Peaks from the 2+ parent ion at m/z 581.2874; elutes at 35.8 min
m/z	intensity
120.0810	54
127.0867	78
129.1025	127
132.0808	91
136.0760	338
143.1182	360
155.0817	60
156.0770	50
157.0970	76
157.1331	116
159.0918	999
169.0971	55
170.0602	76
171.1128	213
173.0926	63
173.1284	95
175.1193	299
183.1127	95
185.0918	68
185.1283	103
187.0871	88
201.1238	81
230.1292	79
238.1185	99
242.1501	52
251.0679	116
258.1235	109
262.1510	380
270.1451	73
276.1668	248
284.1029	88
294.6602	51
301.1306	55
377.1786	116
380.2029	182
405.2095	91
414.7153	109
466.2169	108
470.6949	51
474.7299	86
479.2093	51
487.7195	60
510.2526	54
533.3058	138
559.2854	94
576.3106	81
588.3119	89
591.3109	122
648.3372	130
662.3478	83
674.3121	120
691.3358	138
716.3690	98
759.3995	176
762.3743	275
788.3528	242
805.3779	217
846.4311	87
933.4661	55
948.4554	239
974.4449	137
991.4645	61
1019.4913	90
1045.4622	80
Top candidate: not identified

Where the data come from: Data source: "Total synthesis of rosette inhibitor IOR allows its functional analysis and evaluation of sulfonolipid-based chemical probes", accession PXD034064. The study examines the function and protein binding partners of the bacterial sulfonolipid IOR-1A, an inhibitor of rosette formation in the choanoflagellate Salpingoeca rosetta. Synthetic photoaffinity IOR probes were applied to live cells or lysates of S. rosetta and of the bacteria Algoriphagus machipongonensis and Echinicola pacifica. After UV crosslinking, probe-bound proteins were enriched and identified by chemical proteomics. Proteins were subjected to digestion with trypsin.